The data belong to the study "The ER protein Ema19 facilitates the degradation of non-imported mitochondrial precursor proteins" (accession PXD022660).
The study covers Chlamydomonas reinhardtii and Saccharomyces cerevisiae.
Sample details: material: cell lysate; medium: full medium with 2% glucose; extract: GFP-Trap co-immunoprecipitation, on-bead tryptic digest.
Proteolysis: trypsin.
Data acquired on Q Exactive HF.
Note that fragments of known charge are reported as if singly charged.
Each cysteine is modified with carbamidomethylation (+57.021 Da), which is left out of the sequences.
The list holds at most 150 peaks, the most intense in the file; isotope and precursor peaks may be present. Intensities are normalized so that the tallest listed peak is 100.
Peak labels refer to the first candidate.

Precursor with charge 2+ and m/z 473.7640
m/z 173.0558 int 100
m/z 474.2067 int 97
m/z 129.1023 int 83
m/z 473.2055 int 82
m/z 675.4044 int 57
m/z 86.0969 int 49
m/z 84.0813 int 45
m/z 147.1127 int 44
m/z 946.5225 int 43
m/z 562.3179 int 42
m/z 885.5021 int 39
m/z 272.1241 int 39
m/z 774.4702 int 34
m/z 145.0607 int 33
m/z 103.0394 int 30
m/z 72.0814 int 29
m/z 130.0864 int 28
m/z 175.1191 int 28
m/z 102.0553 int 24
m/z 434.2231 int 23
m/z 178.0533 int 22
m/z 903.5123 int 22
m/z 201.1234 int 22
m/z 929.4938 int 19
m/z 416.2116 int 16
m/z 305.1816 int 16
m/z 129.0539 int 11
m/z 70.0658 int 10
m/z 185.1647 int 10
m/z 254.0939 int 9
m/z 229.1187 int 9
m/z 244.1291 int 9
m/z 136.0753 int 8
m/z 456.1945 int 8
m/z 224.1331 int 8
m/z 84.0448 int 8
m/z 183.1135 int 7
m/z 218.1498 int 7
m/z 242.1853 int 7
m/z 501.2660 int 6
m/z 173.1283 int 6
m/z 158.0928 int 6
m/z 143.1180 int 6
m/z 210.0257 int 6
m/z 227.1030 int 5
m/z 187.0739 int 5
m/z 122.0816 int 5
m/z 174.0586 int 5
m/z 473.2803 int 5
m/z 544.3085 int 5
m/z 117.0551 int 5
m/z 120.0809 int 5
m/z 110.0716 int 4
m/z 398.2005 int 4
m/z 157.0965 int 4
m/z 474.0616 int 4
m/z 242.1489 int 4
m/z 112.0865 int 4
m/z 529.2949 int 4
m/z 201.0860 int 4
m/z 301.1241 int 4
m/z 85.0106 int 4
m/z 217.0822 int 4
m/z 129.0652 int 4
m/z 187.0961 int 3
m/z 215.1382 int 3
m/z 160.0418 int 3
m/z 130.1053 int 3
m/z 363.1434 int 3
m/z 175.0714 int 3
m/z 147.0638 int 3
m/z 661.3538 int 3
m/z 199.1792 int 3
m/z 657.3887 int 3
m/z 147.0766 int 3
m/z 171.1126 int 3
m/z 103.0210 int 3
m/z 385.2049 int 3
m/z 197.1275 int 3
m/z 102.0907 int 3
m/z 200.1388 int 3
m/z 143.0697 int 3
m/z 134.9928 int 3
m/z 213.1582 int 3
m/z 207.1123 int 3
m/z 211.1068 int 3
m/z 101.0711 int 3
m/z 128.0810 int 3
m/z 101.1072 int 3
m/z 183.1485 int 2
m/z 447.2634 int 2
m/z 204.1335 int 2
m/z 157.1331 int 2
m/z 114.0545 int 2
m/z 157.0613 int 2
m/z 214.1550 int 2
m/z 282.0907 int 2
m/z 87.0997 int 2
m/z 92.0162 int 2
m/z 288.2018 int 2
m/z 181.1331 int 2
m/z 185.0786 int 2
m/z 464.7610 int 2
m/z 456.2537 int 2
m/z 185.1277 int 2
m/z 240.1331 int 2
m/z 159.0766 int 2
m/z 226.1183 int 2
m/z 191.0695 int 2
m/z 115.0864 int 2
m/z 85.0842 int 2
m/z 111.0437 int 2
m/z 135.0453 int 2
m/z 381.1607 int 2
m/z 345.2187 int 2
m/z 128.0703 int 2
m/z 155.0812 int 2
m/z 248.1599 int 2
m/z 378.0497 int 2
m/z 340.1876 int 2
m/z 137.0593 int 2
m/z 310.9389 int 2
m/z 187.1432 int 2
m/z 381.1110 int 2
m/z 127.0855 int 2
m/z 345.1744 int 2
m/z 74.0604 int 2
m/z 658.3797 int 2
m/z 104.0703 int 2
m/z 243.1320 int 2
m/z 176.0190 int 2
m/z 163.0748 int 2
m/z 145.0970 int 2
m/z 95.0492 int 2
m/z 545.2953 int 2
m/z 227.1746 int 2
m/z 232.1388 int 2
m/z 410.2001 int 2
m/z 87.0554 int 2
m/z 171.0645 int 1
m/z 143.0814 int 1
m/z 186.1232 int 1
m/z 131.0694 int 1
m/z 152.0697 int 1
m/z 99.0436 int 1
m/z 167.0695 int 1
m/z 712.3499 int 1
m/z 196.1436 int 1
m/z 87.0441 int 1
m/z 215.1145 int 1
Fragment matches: 147.1127 = y1, 218.1498 = y2, 305.1816 = y3, 434.2231 = y4, 562.3179 = y5, 675.4044 = y6, 774.4702 = y7, 173.0558 = b1, 272.1241 = b2, 385.2049 = b3, 129.1023 = y1-18, 130.0864 = y1-17, 200.1388 = y2-18, 201.1234 = y2-17, 416.2116 = y4-18, 544.3085 = y5-18, 545.2953 = y5-17, 657.3887 = y6-18, 658.3797 = y6-17, 712.3499 = b6-17, 145.0607 = a1, 244.1291 = a2, 464.7610 = precursor-18^2, 946.5225 = precursor, 159.0766 = int. SA, 185.1647 = int. VL-28, 213.1582 = int. VL, 217.0822 = int. ES, 242.1853 = int. LK, 345.1744 = int. KES, 72.0814 = V immonium, 84.0448 = E-18 immonium, 84.0813 = K-17 immonium, 86.0969 = L/I immonium, 101.1072 = K immonium, 102.0553 = E immonium, 85.0842 = K-17 immonium+i, 87.0997 = L/I immonium+i, 130.1053 = y1-18+i, 174.0586 = b1+i
Rank 1: [+43.0058]-EVLKESAK - 90%
Formula: C40H71N11O15 | Calculated monoisotopic mass: 945.5131 Da | Precursor error: +0.4 ppm | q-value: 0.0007 | Source protein: Zuotin (ZUO1, P32527) | Species: Saccharomyces cerevisiae | Precursor neutral mass: 945.513 Da | Residues the ladder does not order: none